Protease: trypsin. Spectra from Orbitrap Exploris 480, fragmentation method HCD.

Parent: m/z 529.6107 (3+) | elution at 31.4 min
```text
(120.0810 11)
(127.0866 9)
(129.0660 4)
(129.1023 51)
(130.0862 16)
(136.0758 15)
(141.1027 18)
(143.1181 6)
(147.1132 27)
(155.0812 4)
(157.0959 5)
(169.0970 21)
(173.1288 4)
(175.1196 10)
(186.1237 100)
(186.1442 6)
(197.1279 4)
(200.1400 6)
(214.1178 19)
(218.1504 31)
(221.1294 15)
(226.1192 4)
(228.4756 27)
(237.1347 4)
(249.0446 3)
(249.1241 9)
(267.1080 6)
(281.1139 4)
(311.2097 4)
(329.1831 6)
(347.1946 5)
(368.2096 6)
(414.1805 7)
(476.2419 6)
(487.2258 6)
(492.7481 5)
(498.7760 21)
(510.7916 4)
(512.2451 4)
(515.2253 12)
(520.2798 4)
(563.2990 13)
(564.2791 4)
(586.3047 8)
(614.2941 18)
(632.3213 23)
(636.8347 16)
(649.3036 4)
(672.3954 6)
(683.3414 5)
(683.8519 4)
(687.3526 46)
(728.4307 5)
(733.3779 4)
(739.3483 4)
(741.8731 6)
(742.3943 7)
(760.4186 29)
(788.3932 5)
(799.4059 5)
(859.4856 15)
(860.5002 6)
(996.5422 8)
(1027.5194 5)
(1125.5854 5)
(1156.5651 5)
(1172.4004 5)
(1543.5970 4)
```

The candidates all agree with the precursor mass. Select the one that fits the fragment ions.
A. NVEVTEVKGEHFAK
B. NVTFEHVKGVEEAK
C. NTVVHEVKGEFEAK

Option: B; peptide: NVTFEHVKGVEEAK.

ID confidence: firm, 99%
Fragment ions: 120.0810 = immonium F, 129.1023 = y1-H2O, 130.0862 = y1-NH3, 147.1132 = y1, 157.0959 = internal GV, 186.1237 = a2, 200.1400 = y2-H2O, 214.1178 = b2, 218.1504 = y2, 221.1294 = internal TF-CO, 237.1347 = internal HV, 249.1241 = internal TF, 267.1080 = internal EH, 329.1831 = y3-H2O, 347.1946 = y3, 476.2419 = y4, 498.7760 = y9²⁺, 515.2253 = internal TFEH, 563.2990 = y10²⁺, 632.3213 = y6, 636.8347 = y11²⁺, 687.3526 = y12²⁺, 760.4186 = y7, 859.4856 = y8, 996.5422 = y9, 1125.5854 = y10